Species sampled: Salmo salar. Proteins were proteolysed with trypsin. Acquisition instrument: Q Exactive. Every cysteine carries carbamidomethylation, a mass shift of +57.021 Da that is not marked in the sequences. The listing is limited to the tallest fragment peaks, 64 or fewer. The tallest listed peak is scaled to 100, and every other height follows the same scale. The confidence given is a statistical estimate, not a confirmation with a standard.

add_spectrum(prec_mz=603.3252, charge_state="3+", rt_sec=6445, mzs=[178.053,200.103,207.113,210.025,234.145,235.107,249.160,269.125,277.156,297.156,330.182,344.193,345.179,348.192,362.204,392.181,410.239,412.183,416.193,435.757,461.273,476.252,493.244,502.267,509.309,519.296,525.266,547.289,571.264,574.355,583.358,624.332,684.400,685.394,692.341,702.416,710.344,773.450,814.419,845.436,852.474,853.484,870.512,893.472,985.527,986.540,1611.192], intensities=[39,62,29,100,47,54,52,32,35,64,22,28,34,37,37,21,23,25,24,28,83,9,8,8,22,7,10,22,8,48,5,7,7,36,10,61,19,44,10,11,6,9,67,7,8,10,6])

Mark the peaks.
y2 at 234.145; y3 at 362.204; y4 at 461.273; y5 at 574.355; y6 at 702.416; y7 at 773.450; y8 at 870.512; y8^2 at 435.757; y9 at 985.527; b2 at 200.103; b5 at 547.289; y3-H2O at 344.193; y3-NH3 at 345.179; y6-H2O at 684.400; y6-NH3 at 685.394; y8-NH3 at 853.484; b3-H2O at 269.125; b4-H2O at 416.193; b6-H2O at 692.341; a5 at 519.296; int SF-CO at 207.113; int SF at 235.107; int IY-CO at 249.160; int IY at 277.156; int PAQ at 297.156; int SFI-H2O at 330.182; int SFI at 348.192; int YID at 392.181; int PAQI at 410.239; int DPAQ at 412.183; int QSFI at 476.252; int PAQIV at 509.309

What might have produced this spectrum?
  AQSFIYIDPAQIVQSK (confident, 99%)

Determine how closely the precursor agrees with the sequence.
The m/z calculates to 603.3245, so the error is +1.2 ppm.

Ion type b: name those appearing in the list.
b2 and b5.

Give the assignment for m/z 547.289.
At m/z 547.289 the ion is b5, which denotes the first 5 residues (AQSFI), charge 1+.